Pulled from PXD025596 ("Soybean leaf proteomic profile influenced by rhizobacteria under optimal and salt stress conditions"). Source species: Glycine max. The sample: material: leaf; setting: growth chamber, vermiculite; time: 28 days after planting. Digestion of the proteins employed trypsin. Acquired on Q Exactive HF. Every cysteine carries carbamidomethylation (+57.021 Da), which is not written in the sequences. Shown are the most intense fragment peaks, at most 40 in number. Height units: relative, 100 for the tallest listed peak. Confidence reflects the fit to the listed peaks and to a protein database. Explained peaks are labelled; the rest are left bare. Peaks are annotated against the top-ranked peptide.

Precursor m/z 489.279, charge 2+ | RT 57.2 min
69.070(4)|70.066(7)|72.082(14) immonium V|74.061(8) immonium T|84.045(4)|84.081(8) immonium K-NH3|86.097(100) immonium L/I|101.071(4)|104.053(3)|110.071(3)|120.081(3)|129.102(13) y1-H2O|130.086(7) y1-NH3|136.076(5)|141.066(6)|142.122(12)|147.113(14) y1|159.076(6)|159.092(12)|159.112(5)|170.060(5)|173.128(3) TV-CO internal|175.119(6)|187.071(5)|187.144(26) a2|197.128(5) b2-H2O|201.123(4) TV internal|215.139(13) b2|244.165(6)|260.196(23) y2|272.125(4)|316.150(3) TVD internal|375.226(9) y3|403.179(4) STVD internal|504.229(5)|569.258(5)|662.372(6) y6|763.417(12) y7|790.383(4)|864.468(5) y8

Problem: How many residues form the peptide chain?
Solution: It has 9 residues.

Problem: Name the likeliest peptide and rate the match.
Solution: ITTSTVDIK
Confidence in the match: 99%